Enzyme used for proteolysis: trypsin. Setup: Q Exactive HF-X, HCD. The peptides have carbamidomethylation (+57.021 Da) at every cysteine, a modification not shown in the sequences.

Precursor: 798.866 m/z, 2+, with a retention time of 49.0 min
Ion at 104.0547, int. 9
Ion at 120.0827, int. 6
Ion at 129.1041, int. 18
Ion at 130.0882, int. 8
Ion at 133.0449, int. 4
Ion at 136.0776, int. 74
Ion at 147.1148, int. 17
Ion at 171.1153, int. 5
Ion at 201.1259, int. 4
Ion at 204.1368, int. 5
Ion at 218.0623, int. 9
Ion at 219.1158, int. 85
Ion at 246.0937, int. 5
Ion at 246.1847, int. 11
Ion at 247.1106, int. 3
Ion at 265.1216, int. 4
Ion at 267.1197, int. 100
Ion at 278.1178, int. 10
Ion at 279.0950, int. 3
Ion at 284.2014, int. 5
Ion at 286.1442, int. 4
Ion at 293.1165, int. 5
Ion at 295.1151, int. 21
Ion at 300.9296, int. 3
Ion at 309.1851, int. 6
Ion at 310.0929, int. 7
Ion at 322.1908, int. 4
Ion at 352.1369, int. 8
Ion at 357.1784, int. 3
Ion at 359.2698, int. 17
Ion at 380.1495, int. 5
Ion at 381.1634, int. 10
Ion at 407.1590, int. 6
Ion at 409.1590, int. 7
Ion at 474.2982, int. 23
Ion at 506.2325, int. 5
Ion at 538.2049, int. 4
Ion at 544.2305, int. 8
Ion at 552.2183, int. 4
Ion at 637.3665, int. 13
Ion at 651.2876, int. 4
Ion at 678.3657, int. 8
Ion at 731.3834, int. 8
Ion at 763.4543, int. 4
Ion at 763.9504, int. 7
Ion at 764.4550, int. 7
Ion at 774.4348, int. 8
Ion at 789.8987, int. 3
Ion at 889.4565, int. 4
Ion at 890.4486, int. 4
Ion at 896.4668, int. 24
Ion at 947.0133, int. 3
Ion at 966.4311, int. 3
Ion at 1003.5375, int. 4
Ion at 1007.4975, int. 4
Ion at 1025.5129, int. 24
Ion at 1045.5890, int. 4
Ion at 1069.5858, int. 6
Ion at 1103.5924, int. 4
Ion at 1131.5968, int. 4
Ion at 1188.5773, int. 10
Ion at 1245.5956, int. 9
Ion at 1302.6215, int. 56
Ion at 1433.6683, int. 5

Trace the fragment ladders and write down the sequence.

The 2+ precursor ion, m/z 798.866, has neutral mass 1595.717 Da.

y fragments, read from the C-terminus, starting with one water and one proton (19.018):
y1 147.1148: +128.0970 = K
y2 246.1847: +99.0699 = V
y3 359.2698: +113.0851 = L/I
y4 474.2982: +115.0284 = tentatively D
y5 637.3665: +163.0683 = Y
y7 896.4668: +259.1003 = possibly C(+57.02) + V, or M + Q (order not shown)
y8 1025.5129: +129.0461 = E
y9 1188.5773: +163.0644 = Y
y10 1245.5956: +57.0183 = G
y11 1302.6215: +57.0259 = G
y12 1433.6683: +131.0468 = M
Beyond the last y ion, up to the whole peptide (MH+): 163.06 = Y

b series, read from the N-terminus, starting from a proton (1.007):
b2 295.1151: +294.1078 = possibly F + M(+15.99), or M + Y (order not shown)
b3 352.1369: +57.0218 = G
b4 409.1590: +57.0221 = G

Sequence with mass gaps: YMGGYE[259.1003 Da]Y[115.0284 Da]LVK. I and L are not distinguished.

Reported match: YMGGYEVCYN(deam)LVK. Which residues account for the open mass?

VC(cam) accounts for the 259.1003 gap (calc. 259.099).
N(deam) accounts for the 115.0284 gap (calc. 115.027).
Calculated mass 1595.700 Da; observed 1595.717 Da.

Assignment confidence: 99%
Ion assignments: y1+ at 147.1148, y2+ at 246.1847, y3+ at 359.2698, y4+ at 474.2982, y5+ at 637.3665, y7+ at 896.4668, y8+ at 1025.5129, y9+ at 1188.5773, y10+ at 1245.5956, y11+ at 1302.6215, y12+ at 1433.6683, b2+ at 295.1151, b3+ at 352.1369, b4+ at 409.1590, y1-H2O+ at 129.1041, y1-NH3+ at 130.0882, y8-H2O+ at 1007.4975, a2+ at 267.1197, a4+ at 381.1634, int. MGG at 246.0937, int. YE-CO at 265.1216, int. GGY at 278.1178, int. YE at 293.1165, int. GGYE at 407.1590, int. VCYN(deam) at 538.2049, int. YEVC at 552.2183, imm M at 104.0547, imm C(cam) at 133.0449, imm Y at 136.0776